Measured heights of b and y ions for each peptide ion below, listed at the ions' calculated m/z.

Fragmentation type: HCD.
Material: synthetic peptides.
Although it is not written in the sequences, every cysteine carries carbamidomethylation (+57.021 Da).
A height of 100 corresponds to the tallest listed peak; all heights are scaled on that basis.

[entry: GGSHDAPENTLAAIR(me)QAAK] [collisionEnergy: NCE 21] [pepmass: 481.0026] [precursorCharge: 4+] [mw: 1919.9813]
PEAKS
147.11/3 [y1]
263.11/1 [b6++]
311.63/33 [b7++]
319.21/2 [y9+++]
352.89/6 [y10+++]
376.15/34 [b8++]
386.25/9 [y7++]
390.90/6 [y11+++]
421.76/74 [y8++]
433.18/16 [b9++]
454.17/3 [b5]
466.27/18 [y13+++]
478.31/79 [y9++]
483.70/29 [b10++]
525.21/38 [b6]
528.83/59 [y10++]
540.24/1 [b11++]
585.85/100 [y11++]
650.37/14 [y12++]
698.90/3 [y13++]
751.30/19 [b8]
842.52/1 [y8]
865.34/8 [b9]
966.39/4 [b10]

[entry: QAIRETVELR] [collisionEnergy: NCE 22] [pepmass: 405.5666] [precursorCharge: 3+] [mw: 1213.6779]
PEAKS
175.12/7 [y1]
200.10/3 [b2]
258.66/8 [y4++]
288.20/38 [y2]
309.18/2 [y5++]
350.19/2 [b6++]
417.25/100 [y3]
451.76/31 [y7++]
508.30/46 [y8++]
516.31/44 [y4]
543.82/32 [y9++]
617.36/6 [y5]
699.38/1 [b6]
746.40/2 [y6]

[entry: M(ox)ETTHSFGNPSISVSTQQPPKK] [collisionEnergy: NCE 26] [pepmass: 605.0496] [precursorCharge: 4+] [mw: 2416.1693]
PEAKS
147.11/20 [y1]
277.09/20 [b2]
308.62/13 [b5++]
352.14/13 [b6++]
372.26/7 [y3]
413.74/20 [y7++]
425.67/7 [b7++]
457.26/40 [y8++]
466.26/80 [y13+++]
469.31/100 [y4]
506.79/20 [y9++]
511.21/60 [b9++]
550.31/53 [y10++]
559.73/13 [b10++]
597.37/20 [y5]
603.25/47 [b11++]
606.85/40 [y11++]
650.37/20 [y12++]
659.79/7 [b12++]
680.69/7 [y19+++]
698.89/100 [y13++]
703.31/27 [b13++]
714.37/33 [y20+++]
725.43/27 [y6]
757.39/20 [y21+++]
784.43/33 [y15++]
826.48/40 [y7]
857.96/13 [y16++]
901.48/20 [y17++]
907.36/7 [b8]
913.51/100 [y8]
1012.58/13 [y9]
1021.40/47 [b9]
1099.61/33 [y10]

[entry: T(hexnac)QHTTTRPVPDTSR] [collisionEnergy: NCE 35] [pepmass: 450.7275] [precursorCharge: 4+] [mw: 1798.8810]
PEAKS
175.12/18 [y1]
288.14/4 [y5++]
363.20/53 [y3]
376.19/4 [b8+++]
456.57/34 [y12+++]
478.23/3 [y4]
514.78/10 [y9++]
515.25/13 [b7++]
565.30/33 [y10++]
575.28/29 [y5]
615.83/99 [y11++]
684.35/100 [y12++]
748.38/4 [y13++]
771.40/29 [y7]

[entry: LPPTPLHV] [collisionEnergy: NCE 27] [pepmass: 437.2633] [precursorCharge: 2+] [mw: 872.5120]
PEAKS
211.14/21 [b2]
255.15/9 [y2]
332.19/9 [y6++]
380.72/100 [y7++]
409.24/2 [b4]
465.28/19 [y4]
506.30/3 [b5]
566.33/4 [y5]
619.38/1 [b6]
663.38/67 [y6]
760.44/6 [y7]

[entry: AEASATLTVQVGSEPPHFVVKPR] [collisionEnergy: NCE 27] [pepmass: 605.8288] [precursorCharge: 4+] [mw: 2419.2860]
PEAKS
200.14/1 [y5+++]
201.09/21 [b2]
272.12/5 [b3]
272.17/2 [y2]
359.16/2 [b4]
359.55/2 [y9+++]
400.27/1 [y3]
430.19/2 [b5]
441.77/2 [y7++]
450.58/1 [y12+++]
483.61/2 [y13+++]
490.30/1 [y8++]
526.29/3 [y14+++]
531.24/3 [b6]
538.82/38 [y9++]
559.31/1 [y15+++]
598.40/2 [y5]
603.34/4 [y10++]
644.33/3 [b7]
646.86/13 [y11++]
675.37/100 [y12++]
724.90/51 [y13++]
740.74/1 [y21+++]
745.37/5 [b8]
788.93/29 [y14++]
838.47/6 [y15++]
844.44/2 [b9]
888.99/9 [y16++]
945.53/3 [y17++]
972.50/5 [b10]
979.58/2 [y8]
996.06/1 [y18++]
1076.64/4 [y9]

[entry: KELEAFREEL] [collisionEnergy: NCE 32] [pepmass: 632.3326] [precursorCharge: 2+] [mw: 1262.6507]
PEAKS
132.10/5 [y1]
258.14/10 [b2]
261.14/1 [y2]
371.23/6 [b3]
390.19/1 [y3]
437.74/1 [b7++]
500.27/3 [b4]
502.26/2 [b8++]
546.29/5 [y4]
566.79/7 [b9++]
571.31/1 [b5]
693.36/16 [y5]
718.38/2 [b6]
764.39/38 [y6]
874.48/1 [b7]
893.44/55 [y7]
1006.52/100 [y8]
1132.56/2 [b9]
1135.56/76 [y9]